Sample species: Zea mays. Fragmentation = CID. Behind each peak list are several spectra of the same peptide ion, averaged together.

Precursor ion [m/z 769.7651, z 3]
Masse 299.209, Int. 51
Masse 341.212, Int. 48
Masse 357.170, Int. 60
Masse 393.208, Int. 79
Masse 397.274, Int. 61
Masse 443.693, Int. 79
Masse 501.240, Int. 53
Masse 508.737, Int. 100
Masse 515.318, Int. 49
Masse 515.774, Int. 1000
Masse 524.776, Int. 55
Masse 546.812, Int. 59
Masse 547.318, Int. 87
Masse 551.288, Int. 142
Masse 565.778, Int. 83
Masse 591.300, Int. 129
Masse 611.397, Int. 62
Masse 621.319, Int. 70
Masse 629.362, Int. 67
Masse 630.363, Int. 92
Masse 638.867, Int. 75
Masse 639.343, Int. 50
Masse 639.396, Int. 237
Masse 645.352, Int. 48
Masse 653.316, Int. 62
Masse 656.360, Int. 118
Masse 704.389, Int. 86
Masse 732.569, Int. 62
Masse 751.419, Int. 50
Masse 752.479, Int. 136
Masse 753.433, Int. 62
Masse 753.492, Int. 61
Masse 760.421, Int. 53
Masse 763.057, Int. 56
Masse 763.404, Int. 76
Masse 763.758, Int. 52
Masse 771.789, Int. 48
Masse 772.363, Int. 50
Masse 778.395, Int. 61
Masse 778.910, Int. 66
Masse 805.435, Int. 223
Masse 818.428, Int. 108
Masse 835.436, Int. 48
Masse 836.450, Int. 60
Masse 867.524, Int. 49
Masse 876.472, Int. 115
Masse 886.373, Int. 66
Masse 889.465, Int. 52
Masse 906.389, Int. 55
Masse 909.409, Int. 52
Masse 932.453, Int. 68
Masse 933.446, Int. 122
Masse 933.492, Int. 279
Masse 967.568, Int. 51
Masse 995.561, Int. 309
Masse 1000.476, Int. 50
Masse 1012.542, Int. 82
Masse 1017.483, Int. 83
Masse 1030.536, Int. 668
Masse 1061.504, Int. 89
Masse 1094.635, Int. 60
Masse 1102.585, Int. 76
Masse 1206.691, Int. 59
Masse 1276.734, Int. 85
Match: LLAVELLN(deam)EPLAPGATLDSLTR
How sure: 0.99
Calculated mass: 2306.2733 Da | Bonds covered: 12 of 21 | Order not shown by the fragments: L1-V4, E5-L6, P10-L11, D18-R22
Peak identities:
397.274 b4+
515.774 y10++
551.288 y11++
591.300 y5+
611.397 a6+
639.396 b6+
656.360 y13++
704.389 y6+
752.479 b7+
753.492 b7+ isotope
763.758 prec-H2O+++
778.395 y15++
778.910 y15++ isotope
805.435 y7+
867.524 b8+
876.472 y8+
933.492 y9+
1012.542 y10-H2O+
1030.536 y10+
1206.691 b11+